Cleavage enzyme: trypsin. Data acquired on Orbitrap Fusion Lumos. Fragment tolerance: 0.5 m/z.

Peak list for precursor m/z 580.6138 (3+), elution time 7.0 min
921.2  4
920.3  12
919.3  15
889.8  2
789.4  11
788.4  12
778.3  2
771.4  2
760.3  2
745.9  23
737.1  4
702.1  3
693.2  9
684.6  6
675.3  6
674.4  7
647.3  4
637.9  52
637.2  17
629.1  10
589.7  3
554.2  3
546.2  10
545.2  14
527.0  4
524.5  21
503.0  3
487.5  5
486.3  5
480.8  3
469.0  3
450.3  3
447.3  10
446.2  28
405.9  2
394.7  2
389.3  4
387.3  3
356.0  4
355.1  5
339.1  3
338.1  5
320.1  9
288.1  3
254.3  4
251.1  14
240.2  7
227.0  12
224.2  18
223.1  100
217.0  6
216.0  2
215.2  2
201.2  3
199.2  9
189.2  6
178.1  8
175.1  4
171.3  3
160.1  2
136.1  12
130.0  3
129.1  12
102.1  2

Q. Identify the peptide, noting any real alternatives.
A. SYSEPEKMNEVGLTR
P(correct): 99%

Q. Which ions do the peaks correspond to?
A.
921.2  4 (?)
920.3  12 (?)
919.3  15 (y8)
889.8  2 (?)
789.4  11 (?)
788.4  12 (y7)
778.3  2 (?)
771.4  2 (?)
760.3  2 (?)
745.9  23 (?)
737.1  4 (?)
702.1  3 (y12²⁺)
693.2  9 (b6)
684.6  6 (?)
675.3  6 (?)
674.4  7 (y6)
647.3  4 (?)
637.9  52 (?)
637.2  17 (y11²⁺)
629.1  10 (?)
589.7  3 (?)
554.2  3 (?)
546.2  10 (?)
545.2  14 (y5)
527.0  4 (?)
524.5  21 (y9²⁺)
503.0  3 (?)
487.5  5 (?)
486.3  5 (?)
480.8  3 (?)
469.0  3 (?)
450.3  3 (?)
447.3  10 (y4 M+1)
446.2  28 (y4)
405.9  2 (?)
394.7  2 (y7²⁺)
389.3  4 (y3)
387.3  3 (?)
356.0  4 (?)
355.1  5 (?)
339.1  3 (?)
338.1  5 (b3)
320.1  9 (b3-H2O)
288.1  3 (?)
254.3  4 (?)
251.1  14 (b2)
240.2  7 (?)
227.0  12 (?)
224.2  18 (?)
223.1  100 (a2)
217.0  6 (?)
216.0  2 (?)
215.2  2 (?)
201.2  3 (?)
199.2  9 (?)
189.2  6 (?)
178.1  8 (?)
175.1  4 (y1)
171.3  3 (?)
160.1  2 (?)
136.1  12 (imm Y)
130.0  3 (?)
129.1  12 (?)
102.1  2 (?)